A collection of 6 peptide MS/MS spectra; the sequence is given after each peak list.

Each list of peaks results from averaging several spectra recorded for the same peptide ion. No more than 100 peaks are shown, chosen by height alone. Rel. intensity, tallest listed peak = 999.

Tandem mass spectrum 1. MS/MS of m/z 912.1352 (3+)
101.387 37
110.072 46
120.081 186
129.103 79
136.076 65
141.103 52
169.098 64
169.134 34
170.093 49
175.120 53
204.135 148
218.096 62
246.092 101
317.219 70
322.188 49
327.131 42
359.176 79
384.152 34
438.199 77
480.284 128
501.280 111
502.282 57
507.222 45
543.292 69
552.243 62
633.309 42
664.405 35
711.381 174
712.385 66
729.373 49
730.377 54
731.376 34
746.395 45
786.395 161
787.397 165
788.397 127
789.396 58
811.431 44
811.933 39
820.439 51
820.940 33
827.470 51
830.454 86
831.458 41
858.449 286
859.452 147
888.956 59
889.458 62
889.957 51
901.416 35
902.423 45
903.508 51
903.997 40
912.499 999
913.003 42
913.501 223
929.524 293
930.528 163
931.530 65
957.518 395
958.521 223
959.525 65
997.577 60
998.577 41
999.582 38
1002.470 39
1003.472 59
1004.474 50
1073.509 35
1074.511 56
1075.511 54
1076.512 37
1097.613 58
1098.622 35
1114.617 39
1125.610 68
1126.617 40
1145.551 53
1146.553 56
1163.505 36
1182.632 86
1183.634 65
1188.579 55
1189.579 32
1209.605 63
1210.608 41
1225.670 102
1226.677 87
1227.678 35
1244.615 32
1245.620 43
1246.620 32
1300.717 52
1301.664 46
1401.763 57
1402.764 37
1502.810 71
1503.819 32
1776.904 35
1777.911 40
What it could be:
1. RGESLPAFVPAGPDN(+0.98)PMGLYAIYIGK - secure
Chemical formula: C126H192N30O36S | Bond coverage: 13 of 25
Fragment ions:
| m/z | ion |
|---|---|
| 204.14 | y2 |
| 317.22 | y3 |
| 480.28 | y4 |
| 664.41 | y6 |
| 827.47 | y7 |
| 997.58 | y9 |
| 1225.67 | y11 |
| 543.29 | b5 |
| 711.38 | b7 |
| 858.45 | b8 |
| 957.52 | b9 |
| 1125.61 | b11 |
| 1182.63 | b12 |
| 1209.61 | b23²⁺ |
| 129.10 | y1-H2O |
| 830.45 | a8 |
| 929.52 | a9 |
| 1097.61 | a11 |
| 438.20 | int PAGPD |
| 633.31 | int PMGLYA |
| 120.08 | imm F |
| 136.08 | imm Y |
| 712.39 | b7 iso1 |
| 831.46 | a8 iso1 |
| 859.45 | b8 iso1 |
| 930.53 | a9 iso1 |
| 931.53 | a9 iso2 |
| 958.52 | b9 iso1 |
| 959.53 | b9 iso2 |
| 998.58 | y9 iso1 |
| 999.58 | y9 iso2 |
| 1098.62 | a11 iso1 |
| 1126.62 | b11 iso1 |
| 1183.63 | b12 iso1 |
| 1226.68 | y11 iso1 |
| 1227.68 | y11 iso2 |

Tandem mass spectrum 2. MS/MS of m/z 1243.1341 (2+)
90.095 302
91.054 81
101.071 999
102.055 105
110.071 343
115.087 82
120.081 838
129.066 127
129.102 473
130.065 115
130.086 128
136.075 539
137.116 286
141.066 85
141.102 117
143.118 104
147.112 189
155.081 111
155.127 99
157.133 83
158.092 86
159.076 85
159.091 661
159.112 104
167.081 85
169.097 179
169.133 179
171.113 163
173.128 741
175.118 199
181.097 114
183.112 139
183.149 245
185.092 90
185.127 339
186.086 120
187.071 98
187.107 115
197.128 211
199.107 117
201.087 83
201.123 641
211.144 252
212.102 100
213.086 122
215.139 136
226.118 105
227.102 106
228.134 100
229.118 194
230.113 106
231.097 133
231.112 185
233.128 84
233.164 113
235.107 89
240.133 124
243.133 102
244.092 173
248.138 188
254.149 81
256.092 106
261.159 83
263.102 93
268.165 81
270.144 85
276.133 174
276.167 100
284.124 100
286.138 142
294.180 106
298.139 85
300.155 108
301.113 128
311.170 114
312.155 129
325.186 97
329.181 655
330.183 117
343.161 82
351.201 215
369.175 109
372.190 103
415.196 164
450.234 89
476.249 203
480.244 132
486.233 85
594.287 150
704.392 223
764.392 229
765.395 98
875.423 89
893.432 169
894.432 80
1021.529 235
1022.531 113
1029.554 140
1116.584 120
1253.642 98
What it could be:
1. SLQFLDGTQLDFVKEGLNEGFK - secure
Chemical formula: C113H173N27O36 | Bond coverage: 11 of 21
Fragment ions:
| m/z | ion |
|---|---|
| 147.11 | y1 |
| 294.18 | y2 |
| 351.20 | y3 |
| 480.24 | y4 |
| 594.29 | y5 |
| 764.39 | y7 |
| 893.43 | y8 |
| 1021.53 | y9 |
| 201.12 | b2 |
| 329.18 | b3 |
| 476.25 | b4 |
| 129.10 | y1-H2O |
| 130.09 | y1-NH3 |
| 276.17 | y2-H2O |
| 875.42 | y8-H2O |
| 183.11 | b2-H2O |
| 311.17 | b3-H2O |
| 312.16 | b3-NH3 |
| 173.13 | a2 |
| 286.14 | int LDG |
| 300.16 | int EGL |
| 301.11 | int NEG |
| 101.07 | imm Q |
| 102.06 | imm E |
| 120.08 | imm F |
| 330.18 | b3 iso1 |
| 765.40 | y7 iso1 |
| 894.43 | y8 iso1 |
| 1022.53 | y9 iso1 |

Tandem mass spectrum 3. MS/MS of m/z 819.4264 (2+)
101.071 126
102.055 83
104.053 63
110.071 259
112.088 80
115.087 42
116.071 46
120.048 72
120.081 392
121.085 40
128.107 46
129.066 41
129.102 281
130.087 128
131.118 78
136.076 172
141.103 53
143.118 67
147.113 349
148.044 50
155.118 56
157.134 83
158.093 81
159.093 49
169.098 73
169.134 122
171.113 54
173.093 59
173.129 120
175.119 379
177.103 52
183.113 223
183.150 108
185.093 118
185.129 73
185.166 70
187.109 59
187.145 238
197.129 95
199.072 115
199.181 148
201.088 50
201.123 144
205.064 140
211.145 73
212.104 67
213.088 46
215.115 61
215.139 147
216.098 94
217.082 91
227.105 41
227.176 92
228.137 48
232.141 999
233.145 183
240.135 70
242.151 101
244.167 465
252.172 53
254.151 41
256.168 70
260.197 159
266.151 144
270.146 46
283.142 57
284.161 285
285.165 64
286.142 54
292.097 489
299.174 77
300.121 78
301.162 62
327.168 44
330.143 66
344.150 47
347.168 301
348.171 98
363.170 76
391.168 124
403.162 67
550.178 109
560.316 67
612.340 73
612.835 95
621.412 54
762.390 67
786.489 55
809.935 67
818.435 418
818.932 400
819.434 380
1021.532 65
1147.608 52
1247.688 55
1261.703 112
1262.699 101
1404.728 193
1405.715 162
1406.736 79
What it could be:
1. SGM(+15.99)VLLDDFGDIVLK - probable
Chemical formula: C73H120N16O24S | Bond coverage: 5 of 14
Fragment ions:
| m/z | ion |
|---|---|
| 147.11 | y1 |
| 260.20 | y2 |
| 1021.53 | y9 |
| 1247.69 | y11 |
| 292.10 | b3 |
| 391.17 | b4 |
| 129.10 | y1-H2O |
| 130.09 | y1-NH3 |
| 327.17 | b4-CH4SO |
| 363.17 | a4 |
| 819.43 | precursor²⁺ |
| 104.05 | imm M |
| 120.08 | imm F |
| 121.09 | imm F iso1 |

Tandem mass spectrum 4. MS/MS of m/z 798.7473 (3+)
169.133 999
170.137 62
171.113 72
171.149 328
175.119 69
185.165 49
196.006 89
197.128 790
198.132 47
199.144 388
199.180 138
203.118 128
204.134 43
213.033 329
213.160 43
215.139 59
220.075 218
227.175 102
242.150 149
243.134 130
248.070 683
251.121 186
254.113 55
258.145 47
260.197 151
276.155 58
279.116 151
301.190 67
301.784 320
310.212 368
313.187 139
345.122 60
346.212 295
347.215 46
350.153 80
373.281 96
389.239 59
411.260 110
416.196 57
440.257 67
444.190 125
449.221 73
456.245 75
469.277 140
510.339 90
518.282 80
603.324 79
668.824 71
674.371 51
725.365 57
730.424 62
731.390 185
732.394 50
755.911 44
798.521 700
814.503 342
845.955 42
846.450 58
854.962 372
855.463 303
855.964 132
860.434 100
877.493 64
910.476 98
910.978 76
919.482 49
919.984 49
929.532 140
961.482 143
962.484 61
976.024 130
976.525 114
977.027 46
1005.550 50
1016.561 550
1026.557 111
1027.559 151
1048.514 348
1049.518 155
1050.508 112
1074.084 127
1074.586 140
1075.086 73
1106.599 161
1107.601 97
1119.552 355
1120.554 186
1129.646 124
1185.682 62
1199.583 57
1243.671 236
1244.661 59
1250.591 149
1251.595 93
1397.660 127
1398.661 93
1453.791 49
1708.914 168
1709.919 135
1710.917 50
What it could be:
1. SC(+57.02)PVLEPTGPLHTQFGYHIIK - secure
Chemical formula: C110H168N28O30S | Bond coverage: 14 of 20
Fragment ions:
| m/z | ion |
|---|---|
| 260.20 | y2 |
| 373.28 | y3 |
| 510.34 | y4 |
| 730.42 | y6 |
| 877.49 | y7 |
| 1005.55 | y8 |
| 1106.60 | y9 |
| 1453.79 | y12 |
| 755.91 | y13²⁺ |
| 1708.91 | y15 |
| 854.96 | y15²⁺ |
| 919.48 | y16²⁺ |
| 976.02 | y17²⁺ |
| 1074.08 | y19²⁺ |
| 248.07 | b2 |
| 345.12 | b3 |
| 444.19 | b4 |
| 845.96 | y15-H2O²⁺ |
| 846.45 | y15-NH3²⁺ |
| 910.48 | y16-H2O²⁺ |
| 1016.56 | y18-H2O²⁺ |
| 220.08 | a2 |
| 416.20 | a4 |
| 310.21 | int PVL |
| 603.32 | int PTGPLH |
| 855.46 | y15²⁺ iso1 |
| 855.96 | y15²⁺ iso2 |
| 910.98 | y16-H2O²⁺ iso1 |
| 919.98 | y16²⁺ iso1 |
| 976.53 | y17²⁺ iso1 |
| 977.03 | y17²⁺ iso2 |
| 1074.59 | y19²⁺ iso1 |
| 1075.09 | y19²⁺ iso2 |
| 1107.60 | y9 iso1 |
| 1709.92 | y15 iso1 |
| 1710.92 | y15 iso2 |

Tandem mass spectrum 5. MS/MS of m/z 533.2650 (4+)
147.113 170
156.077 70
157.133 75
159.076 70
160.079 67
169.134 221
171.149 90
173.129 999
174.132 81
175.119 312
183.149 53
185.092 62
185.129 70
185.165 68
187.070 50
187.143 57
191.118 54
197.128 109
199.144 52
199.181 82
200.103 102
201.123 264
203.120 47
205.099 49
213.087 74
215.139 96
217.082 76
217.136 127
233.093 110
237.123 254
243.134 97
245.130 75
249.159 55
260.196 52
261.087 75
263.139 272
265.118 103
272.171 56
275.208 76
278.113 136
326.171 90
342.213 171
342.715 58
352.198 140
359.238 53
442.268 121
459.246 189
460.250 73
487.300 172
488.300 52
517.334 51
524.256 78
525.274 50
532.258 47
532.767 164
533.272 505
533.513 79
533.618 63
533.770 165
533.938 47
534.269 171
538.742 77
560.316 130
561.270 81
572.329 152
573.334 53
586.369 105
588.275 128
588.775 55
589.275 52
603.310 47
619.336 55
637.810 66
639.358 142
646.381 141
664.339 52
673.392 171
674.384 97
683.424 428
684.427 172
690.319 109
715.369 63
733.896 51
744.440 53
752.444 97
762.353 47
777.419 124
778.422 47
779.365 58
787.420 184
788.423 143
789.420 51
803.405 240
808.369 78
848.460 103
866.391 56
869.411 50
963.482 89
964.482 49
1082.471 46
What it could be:
1. SIGLIHQDN(+0.98)STDAMEEIKK - secure
Chemical formula: C89H148N24O34S | Bond coverage: 8 of 18
Fragment ions:
| m/z | ion |
|---|---|
| 147.11 | y1 |
| 275.21 | y2 |
| 517.33 | y4 |
| 646.38 | y5 |
| 777.42 | y6 |
| 848.46 | y7 |
| 963.48 | y8 |
| 201.12 | b2 |
| 524.26 | y9-NH3²⁺ |
| 173.13 | a2 |
| 533.27 | precursor⁴⁺ |
| 174.13 | a2 iso1 |
| 778.42 | y6 iso1 |
| 964.48 | y8 iso1 |

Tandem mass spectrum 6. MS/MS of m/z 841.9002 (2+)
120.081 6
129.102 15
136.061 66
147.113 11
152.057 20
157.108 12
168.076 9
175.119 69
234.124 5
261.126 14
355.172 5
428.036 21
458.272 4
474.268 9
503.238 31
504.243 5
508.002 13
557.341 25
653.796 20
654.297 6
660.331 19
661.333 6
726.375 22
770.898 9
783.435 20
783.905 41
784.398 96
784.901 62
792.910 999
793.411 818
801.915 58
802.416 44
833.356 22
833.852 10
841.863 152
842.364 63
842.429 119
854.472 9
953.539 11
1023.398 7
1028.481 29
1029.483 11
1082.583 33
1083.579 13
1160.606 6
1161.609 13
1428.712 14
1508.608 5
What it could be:
1. RISTVPEAVEMQS(+79.97)R - probable
Chemical formula: C66H116N21O26PS | Bond coverage: 7 of 13
Fragment ions:
| m/z | ion |
|---|---|
| 175.12 | y1 |
| 458.27 | b4 |
| 557.34 | b5 |
| 783.44 | b7 |
| 854.47 | b8 |
| 953.54 | b9 |
| 1082.58 | b10 |
| 157.11 | y1-H2O |
| 503.24 | y4-H3PO4 |
| 1028.48 | y9-H3PO4 |
| 1428.71 | y13-H3PO4 |
| 792.91 | precursor-H3PO4²⁺ |
| 504.24 | y4-H3PO4 iso1 |
| 793.41 | precursor-H3PO4²⁺ iso1 |
| 1029.48 | y9-H3PO4 iso1 |
| 1083.58 | b10 iso1 |

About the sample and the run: Sample from Escherichia coli. The method of fragmentation was HCD.